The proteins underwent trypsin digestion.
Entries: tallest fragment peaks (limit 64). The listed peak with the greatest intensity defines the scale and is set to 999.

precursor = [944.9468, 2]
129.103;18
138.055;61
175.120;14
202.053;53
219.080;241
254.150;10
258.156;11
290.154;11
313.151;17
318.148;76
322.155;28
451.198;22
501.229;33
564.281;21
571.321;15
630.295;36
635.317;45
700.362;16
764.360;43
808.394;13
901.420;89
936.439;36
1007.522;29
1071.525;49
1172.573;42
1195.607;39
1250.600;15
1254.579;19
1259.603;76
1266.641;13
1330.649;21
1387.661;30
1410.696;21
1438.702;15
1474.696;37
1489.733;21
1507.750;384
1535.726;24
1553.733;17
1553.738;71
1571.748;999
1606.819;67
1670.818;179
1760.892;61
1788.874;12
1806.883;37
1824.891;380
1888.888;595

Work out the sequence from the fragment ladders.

Converting the precursor at m/z 944.9468 (2+) to neutral mass gives 1887.879 Da.

The y ladder begins at 19.018 (water plus a proton) and is read from the C-terminus:
y1 175.120: +156.102 = R
y2 322.155: +147.035 = M(+15.99)
y3 451.198: +129.043 = E
y4 564.281: +113.083 = L/I
y5 635.317: +71.036 = A
y6 764.360: +129.043 = E
y7 901.420: +137.060 = H
y9 1071.525: +170.105 = possibly A + V, or G + L/I
y10 1172.573: +101.048 = T
y11 1259.603: +87.030 = S
y12 1330.649: +71.046 = A
y13 1387.661: +57.012 = G
y14 1474.696: +87.035 = S
y15 1571.748: +97.052 = P
y16 1670.818: +99.070 = V
Remaining mass between the last y ion and MH+: 218.07 = possibly A + M(+15.99), or M + S

b-ion series, N-terminus onward, starting at 1.007 (a proton):
b2 219.080: +218.073 = possibly A + M(+15.99), or M + S
b3 318.148: +99.068 = V
b? 630.295: +312.147 = unidentified residues
b? 1254.579: +624.284 = unidentified residues
b? 1438.702: +184.123 = possibly A + L/I
How far from the last b ion to MH+ minus water? 432.17 = unidentified residues

These steps get as far as <218.073>VPSGAST<170.105>HEALEM[Oxidation]R, leaving the gaps open. Leu and Ile weigh the same, so both are written L.

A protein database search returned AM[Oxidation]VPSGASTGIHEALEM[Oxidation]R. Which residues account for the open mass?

- AM[Oxidation]: calculated 218.073, observed 218.073
- GI: calculated 170.106, observed 170.105
The whole peptide comes to 1887.882 Da, against 1887.879 measured.

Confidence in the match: confident, 99%
Peak identities:
m/z 175.12: y1
m/z 219.08: b2
m/z 254.15: b3-CH4SO
m/z 258.16: y2-CH4SO
m/z 290.15: a3
m/z 313.15: int. PSGA
m/z 318.15: b3
m/z 322.16: y2
m/z 451.20: y3
m/z 501.23: int. PSGAST
m/z 564.28: y4
m/z 571.32: y5-CH4SO
m/z 630.30: b7
m/z 635.32: y5
m/z 700.36: y6-CH4SO
m/z 764.36: y6
m/z 901.42: y7
m/z 936.44: prec-NH3^2
m/z 1007.52: y9-CH4SO
m/z 1071.53: y9
m/z 1172.57: y10
m/z 1195.61: y11-CH4SO
m/z 1254.58: b13
m/z 1259.60: y11
m/z 1266.64: y12-CH4SO
m/z 1330.65: y12
m/z 1387.66: y13
m/z 1410.70: a15
m/z 1438.70: b15
m/z 1474.70: y14
m/z 1507.75: y15-CH4SO
m/z 1553.74: y15-H2O
m/z 1571.75: y15
m/z 1606.82: y16-CH4SO
m/z 1670.82: y16
m/z 1888.89: prec